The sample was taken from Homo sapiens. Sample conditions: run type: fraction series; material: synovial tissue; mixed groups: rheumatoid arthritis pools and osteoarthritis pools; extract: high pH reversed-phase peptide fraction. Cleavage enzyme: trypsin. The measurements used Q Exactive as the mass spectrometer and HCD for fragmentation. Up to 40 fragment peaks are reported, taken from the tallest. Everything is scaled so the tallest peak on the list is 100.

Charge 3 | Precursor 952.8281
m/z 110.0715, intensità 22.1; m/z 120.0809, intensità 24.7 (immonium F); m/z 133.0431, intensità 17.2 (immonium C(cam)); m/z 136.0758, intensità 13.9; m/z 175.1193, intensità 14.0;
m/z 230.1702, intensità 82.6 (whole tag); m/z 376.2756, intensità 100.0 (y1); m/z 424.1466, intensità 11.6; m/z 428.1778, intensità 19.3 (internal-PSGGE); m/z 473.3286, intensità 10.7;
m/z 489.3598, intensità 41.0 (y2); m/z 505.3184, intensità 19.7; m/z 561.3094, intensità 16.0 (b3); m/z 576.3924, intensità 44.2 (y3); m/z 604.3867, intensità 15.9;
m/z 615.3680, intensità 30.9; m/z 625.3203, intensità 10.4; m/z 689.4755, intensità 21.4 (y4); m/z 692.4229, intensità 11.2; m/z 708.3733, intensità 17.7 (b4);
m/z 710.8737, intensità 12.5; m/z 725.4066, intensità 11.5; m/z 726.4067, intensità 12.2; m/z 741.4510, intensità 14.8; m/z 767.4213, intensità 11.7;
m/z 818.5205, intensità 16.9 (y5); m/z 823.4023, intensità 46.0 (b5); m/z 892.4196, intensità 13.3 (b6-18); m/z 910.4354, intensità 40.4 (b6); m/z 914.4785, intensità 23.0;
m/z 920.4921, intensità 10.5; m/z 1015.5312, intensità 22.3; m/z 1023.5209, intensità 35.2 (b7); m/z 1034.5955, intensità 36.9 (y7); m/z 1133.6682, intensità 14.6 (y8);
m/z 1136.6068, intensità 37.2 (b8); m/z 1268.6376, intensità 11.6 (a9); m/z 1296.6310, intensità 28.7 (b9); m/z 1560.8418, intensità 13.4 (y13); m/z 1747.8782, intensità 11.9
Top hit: (+229.16)-ETTFN(+0.98)SLLC(+57.02)PSGGEVSEELSLK(+229.16), very strong, 99%
Mods: a TMT 6/10/11-plex tag on the N-terminus, deamidation on N5, carbamidomethylation on C9 and a TMT 6/10/11-plex tag on K22
Elemental formula: C118[13C]8H204N26[15N]2O44S
Backbone bonds with an ion: 14 of 21
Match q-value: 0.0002
From protein: Alpha-2-macroglobulin (A2M, P01023)
Position in protein: 913-934
Taxon: Homo sapiens
Neutral mass: 2855.462 Da
Order not fixed by the main ion series: E1-T3, P10-E14, S16-E17